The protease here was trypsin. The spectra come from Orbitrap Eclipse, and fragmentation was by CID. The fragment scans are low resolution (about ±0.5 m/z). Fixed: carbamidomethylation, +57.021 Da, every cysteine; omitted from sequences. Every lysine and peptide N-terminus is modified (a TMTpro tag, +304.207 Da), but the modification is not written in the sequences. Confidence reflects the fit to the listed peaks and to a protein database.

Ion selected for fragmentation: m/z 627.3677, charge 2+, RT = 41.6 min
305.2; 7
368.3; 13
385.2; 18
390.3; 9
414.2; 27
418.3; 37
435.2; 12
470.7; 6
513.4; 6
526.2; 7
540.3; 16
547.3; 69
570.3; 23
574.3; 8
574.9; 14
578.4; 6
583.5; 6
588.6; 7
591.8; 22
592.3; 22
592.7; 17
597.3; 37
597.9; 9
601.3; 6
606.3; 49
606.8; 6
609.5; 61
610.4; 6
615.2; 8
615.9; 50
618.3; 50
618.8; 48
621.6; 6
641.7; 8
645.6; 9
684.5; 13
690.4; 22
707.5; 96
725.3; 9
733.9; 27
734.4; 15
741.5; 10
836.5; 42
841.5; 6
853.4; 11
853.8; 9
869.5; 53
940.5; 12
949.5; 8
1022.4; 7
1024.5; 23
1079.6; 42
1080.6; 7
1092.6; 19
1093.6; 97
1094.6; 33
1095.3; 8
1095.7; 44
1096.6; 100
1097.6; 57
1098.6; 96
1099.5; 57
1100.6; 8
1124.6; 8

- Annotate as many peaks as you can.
  385.2 y3; 513.4 y4; 570.3 y5; 707.5 y6; 836.5 y7; 418.3 b1; 547.3 b2; 684.5 b3; 741.5 b4; 869.5 b5; 435.2 b5++; 1079.6 b7; 368.3 y3-NH3; 690.4 y6-NH3; 949.5 b6-NH3; 390.3 a1; 841.5 a5; 618.3 precursor-H2O++; 1080.6 b7 M+1

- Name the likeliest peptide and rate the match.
  LEHGQPIR
Posterior probability: 99%

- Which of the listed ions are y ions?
  y3, y4, y5, y6 and y7.

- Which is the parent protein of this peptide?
  2-oxoglutarate oxidoreductase, beta subunit (KY5_4743c, A0A291QDI2), residues 250 to 257 (not unique: other genes encoding it, 1).

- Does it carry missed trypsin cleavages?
  None present.